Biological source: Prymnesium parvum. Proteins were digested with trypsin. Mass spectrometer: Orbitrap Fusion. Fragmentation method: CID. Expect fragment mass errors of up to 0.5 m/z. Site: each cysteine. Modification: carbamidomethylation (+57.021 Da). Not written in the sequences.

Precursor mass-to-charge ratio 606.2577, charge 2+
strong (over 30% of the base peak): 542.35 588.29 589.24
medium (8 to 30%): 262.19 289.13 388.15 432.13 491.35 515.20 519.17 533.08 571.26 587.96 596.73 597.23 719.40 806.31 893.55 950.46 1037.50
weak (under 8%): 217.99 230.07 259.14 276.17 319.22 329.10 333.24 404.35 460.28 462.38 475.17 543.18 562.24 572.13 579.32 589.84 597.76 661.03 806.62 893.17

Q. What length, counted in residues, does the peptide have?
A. 13 amino acid residues.

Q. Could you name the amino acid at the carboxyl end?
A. Arginine [R].

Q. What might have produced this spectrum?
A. SSGSSSDAAEASR (0.99)

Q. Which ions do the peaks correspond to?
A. 262.19 y2 | 319.22 b4 | 333.24 y3 | 388.15 b5-18 | 462.38 y4 | 475.17 b6-18 | 515.20 y5-18 | 519.17 y11(2+) | 533.08 y5 | 597.23 p-18(2+) | 719.40 y7 | 806.31 y8 | 893.55 y9 | 950.46 b11 | 1037.50 y11 or b12

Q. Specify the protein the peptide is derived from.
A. t-SNARE coiled-coil homology domain-containing protein (AB1Y20_023741, A0AB34JH47), residues 34 to 46.